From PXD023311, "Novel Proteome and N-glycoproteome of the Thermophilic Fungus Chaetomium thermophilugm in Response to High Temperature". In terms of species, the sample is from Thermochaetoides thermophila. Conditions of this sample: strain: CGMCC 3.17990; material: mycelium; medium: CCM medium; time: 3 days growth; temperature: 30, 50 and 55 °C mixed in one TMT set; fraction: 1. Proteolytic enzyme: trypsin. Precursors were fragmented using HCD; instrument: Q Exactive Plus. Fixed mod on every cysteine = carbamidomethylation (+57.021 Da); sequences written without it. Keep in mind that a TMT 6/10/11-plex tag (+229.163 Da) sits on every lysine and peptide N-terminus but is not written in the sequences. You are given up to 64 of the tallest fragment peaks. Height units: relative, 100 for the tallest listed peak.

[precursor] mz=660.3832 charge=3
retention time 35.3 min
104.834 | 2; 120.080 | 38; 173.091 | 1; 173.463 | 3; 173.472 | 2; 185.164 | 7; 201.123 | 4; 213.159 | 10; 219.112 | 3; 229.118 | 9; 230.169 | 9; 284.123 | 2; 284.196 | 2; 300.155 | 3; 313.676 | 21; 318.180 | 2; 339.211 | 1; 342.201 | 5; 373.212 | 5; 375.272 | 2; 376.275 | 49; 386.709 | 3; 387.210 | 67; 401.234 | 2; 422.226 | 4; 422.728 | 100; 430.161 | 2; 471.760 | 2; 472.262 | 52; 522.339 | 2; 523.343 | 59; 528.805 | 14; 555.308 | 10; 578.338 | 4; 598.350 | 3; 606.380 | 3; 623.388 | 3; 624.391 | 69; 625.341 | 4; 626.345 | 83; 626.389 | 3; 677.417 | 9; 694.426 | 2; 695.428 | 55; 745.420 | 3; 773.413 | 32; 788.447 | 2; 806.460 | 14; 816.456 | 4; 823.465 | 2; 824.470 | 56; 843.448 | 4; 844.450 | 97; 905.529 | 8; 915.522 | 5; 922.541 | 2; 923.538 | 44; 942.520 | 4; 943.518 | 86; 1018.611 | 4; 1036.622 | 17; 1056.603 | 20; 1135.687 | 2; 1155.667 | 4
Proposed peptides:
#1 GGGPGAFAVIVEATFK [99%]
Modifications: only the fixed ones | Molecular formula: C87[13C]8H149N19[15N]2O24 | Theoretical neutral mass: 1978.1293 Da | Intensity explained: 73% | Bonds covered: 12 of 15 | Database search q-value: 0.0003 | Organism: Chaetomium thermophilum
Fragment assignments: 376.275 y1, 523.343 y2, 624.391 y3, 695.428 y4, 824.470 y5, 923.538 y6, 1036.622 y7, 1135.687 y8, 401.234 b3, 555.308 b5, 626.345 b6, 773.413 b7, 844.450 b8, 943.518 b9, 1056.603 b10, 1155.667 b11, 606.380 y3-H2O, 677.417 y4-H2O, 339.211 y4-H2O++, 806.460 y5-H2O, 905.529 y6-H2O, 1018.611 y7-H2O, 598.350 a6, 745.420 a7, 816.456 a8, 915.522 a9, 173.091 AT internal, 185.164 VI-CO internal, 201.123 VE-CO internal, 213.159 VI internal, 219.112 AF internal, 229.118 VE internal, 284.196 AVI internal, 300.155 VEA internal, 318.180 FAV internal, 342.201 IVE internal, 120.080 F immonium, 230.169 whole tag